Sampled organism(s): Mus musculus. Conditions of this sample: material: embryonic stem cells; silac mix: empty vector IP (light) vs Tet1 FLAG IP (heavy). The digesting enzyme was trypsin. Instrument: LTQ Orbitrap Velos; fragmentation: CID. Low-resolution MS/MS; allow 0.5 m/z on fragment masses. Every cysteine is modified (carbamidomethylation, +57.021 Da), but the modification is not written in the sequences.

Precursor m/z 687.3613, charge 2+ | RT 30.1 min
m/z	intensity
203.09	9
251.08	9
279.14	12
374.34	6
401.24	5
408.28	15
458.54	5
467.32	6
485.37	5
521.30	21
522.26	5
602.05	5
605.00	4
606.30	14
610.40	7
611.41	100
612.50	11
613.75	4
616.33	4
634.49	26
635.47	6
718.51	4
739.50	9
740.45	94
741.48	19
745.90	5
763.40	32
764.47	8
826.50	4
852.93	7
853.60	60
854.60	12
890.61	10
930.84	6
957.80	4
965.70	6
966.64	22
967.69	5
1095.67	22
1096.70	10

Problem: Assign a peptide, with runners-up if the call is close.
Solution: FMELLEPLSER(+10.01) (confidence 99%)

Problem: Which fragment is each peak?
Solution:
401.24 y3 +SER(+10.01)
611.41 y5 +PL
740.45 y6 +E
853.60 y7 +L
966.64 y8 +L
1095.67 y9 +E
279.14 b2 +FM
408.28 b3 +E
521.30 b4 +L
634.49 b5 +L
763.40 b6 +E
605.00 y10-H2O(2+)
616.33 b5-H2O
251.08 a2
522.26 b4+i
612.50 y5+i
635.47 b5+i
741.48 y6+i
764.47 b6+i
854.60 y7+i
967.69 y8+i
1096.70 y9+i

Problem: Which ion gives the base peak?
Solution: The annotation at m/z 611.41 is y5, which stands for the last 5 residues (PLSER), charge 1+.

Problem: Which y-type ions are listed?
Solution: y3, y5, y6, y7, y8 and y9.

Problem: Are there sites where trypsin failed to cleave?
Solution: None were missed.

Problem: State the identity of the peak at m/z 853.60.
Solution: The peak at m/z 853.60 is assigned to y7, which represents the last 7 residues (LEPLSER), charge 1+.